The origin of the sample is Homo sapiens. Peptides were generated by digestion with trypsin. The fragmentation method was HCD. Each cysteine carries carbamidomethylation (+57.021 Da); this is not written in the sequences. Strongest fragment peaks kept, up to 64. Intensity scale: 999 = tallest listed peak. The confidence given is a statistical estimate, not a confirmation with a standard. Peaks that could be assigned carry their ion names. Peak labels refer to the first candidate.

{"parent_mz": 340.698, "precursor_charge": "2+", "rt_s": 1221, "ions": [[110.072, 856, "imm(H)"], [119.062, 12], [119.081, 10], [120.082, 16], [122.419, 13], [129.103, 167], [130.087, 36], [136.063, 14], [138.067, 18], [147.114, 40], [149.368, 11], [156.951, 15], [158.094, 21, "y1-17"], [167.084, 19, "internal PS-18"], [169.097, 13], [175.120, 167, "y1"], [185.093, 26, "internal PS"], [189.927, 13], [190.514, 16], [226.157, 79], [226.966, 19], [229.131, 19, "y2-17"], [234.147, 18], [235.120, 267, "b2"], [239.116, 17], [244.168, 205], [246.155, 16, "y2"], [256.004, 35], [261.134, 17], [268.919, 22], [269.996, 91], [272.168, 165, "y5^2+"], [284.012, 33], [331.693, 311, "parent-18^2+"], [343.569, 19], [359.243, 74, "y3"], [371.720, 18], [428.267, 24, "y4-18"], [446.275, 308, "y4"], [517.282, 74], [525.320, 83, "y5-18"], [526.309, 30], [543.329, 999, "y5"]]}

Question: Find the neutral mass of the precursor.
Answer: Computed: 679.381 Da. Method: (m/z − 1.00728) × 2.

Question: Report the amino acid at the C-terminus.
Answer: R, that is, arginine.

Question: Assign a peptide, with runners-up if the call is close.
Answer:
1) HPSLAR	0.99

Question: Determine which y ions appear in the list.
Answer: y1, y2, y3, y4 and y5.

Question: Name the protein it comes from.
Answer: Large ribosomal subunit protein mL37 (MRPL37, Q9BZE1), residues 195 to 200.